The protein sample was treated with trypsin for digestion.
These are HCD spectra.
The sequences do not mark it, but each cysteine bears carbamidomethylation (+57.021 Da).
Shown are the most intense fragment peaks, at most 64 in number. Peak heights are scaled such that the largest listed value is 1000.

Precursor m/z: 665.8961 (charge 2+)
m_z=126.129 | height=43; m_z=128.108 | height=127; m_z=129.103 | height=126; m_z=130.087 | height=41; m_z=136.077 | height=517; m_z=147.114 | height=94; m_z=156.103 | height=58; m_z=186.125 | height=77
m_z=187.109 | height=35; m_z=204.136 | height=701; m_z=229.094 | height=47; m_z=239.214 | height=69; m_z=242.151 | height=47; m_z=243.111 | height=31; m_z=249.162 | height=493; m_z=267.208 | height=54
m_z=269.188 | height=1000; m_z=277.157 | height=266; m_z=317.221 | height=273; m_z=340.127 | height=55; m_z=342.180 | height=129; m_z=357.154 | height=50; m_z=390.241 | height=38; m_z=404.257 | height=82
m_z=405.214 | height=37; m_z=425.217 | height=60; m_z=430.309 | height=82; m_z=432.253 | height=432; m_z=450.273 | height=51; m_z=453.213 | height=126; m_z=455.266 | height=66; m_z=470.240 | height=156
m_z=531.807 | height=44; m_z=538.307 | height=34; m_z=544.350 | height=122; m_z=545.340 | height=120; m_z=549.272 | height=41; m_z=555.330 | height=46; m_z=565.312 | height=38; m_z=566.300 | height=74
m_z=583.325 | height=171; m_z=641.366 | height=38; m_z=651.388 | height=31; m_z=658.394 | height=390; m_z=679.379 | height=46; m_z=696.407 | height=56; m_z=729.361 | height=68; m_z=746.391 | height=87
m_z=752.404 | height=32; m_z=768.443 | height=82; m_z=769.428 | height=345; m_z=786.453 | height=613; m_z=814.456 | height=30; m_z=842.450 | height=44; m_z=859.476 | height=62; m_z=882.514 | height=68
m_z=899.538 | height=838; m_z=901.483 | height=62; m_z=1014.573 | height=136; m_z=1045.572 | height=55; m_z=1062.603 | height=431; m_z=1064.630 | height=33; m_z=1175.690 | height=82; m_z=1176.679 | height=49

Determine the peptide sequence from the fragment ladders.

Precursor: m/z 665.8961; charge: 2+; neutral mass: 1329.778 Da.

In the y series, reading runs from the C-terminus and begins at water plus a proton (19.018):
y1 147.114: +128.096 = K
y2 204.136: +57.022 = G
y3 317.221: +113.085 = L/I
y4 430.309: +113.088 = L/I
y5 544.350: +114.041 = N
y6 658.394: +114.044 = N
y7 786.453: +128.059 = Q
y8 899.538: +113.085 = L/I
y9 1062.603: +163.065 = Y
y10 1175.690: +113.087 = L/I
Difference between MH+ and the last y ion: 155.09 = L/I with the terminal +42.01

From a start of one proton (1.007), the b ions read from the N-terminal end:
b1 156.103: +155.096 = L/I with the terminal +42.01
b2 269.188: +113.085 = L/I
b3 432.253: +163.065 = Y
b4 545.340: +113.087 = L/I
b ion 901.483: +356.143 = an open gap
b ion 1014.573: +113.090 = L/I
Difference between MH+ less water and the last b ion: 298.20 = an open gap

With a calculated mass of 1329.766 Da, [+42.0106]-ILYLQNNLIGK is the matched peptide. The ladders do not distinguish L from I.

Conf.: confident, 99%
Peaks accounted for: a1 at 128.11 | y1-H2O at 129.10 | y1-NH3 at 130.09 | immonium Y at 136.08 | y1 at 147.11 | b1 at 156.10 | y2-H2O at 186.13 | y2-NH3 at 187.11 | y2 at 204.14 | int(NN) at 229.09 | int(LQ) at 242.15 | int(QN) at 243.11 | int(LY-CO) at 249.16 | b2 at 269.19 | int(LY) at 277.16 | y3 at 317.22 | int(NNL) at 342.18 | int(QNN) at 357.15 | int(LYL) at 390.24 | a3 at 404.26 | int(YLQ) at 405.21 | y4 at 430.31 | b3 at 432.25 | y8++ at 450.27 | int(NNLI) at 455.27 | int(LQNN) at 470.24 | y9++ at 531.81 | y5 at 544.35 | b4 at 545.34 | y6-NH3 at 641.37 | y6 at 658.39 | b6-H2O at 769.43 | y7 at 786.45 | y8-NH3 at 882.51 | y8 at 899.54 | b7 at 901.48 | b8 at 1014.57 | y9-NH3 at 1045.57 | y9 at 1062.60 | y10 at 1175.69